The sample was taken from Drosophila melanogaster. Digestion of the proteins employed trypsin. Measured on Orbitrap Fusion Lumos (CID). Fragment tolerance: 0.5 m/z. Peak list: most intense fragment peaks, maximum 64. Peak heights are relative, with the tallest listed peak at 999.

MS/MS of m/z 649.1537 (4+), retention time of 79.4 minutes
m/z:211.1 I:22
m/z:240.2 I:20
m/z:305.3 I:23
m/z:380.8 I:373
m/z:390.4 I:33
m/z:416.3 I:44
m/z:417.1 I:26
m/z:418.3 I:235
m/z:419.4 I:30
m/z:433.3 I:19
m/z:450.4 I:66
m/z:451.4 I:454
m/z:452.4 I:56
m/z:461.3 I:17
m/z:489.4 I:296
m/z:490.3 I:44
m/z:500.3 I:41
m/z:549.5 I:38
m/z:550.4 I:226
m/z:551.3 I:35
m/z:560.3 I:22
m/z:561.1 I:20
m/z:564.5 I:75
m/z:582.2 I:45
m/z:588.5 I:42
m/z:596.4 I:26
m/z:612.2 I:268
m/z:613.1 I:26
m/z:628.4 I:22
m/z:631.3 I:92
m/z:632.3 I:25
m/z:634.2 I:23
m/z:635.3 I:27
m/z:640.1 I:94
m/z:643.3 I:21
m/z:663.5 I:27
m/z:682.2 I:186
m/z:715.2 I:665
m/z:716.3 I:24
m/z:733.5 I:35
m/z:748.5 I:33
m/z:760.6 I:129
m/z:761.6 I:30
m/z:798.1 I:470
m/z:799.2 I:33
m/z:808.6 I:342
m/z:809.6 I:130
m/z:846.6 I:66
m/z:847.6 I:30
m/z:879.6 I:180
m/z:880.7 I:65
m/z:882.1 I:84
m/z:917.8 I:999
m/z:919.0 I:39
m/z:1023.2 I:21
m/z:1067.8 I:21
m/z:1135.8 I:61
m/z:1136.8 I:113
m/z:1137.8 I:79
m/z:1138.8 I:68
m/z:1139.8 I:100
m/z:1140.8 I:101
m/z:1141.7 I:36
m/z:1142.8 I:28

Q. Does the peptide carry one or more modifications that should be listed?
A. Yes. What should be reported: a TMTpro tag on the N-terminus and a TMTpro tag on K20.

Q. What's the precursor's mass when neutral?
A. 2592.586 Da, from (m/z − 1.00728) × 4.

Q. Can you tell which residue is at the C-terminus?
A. Lysine (K)

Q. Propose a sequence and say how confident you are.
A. [TMTpro]-TVVSSAPLVHTVVPAAPLVK[TMTpro], probability 99%

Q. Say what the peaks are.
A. 451.4 is y1; 550.4 is y2; 663.5 is y3; 760.6 is y4; 380.8 is y4++; 748.5 is b12++; 798.1 is b13++; 846.6 is b14++; 882.1 is b15++; 917.8 is b16++; 433.3 is y1-H2O; 1140.8 is b9-H2O; 452.4 is y1 isotope; 551.3 is y2 isotope; 761.6 is y4 isotope; 1141.7 is b9-H2O isotope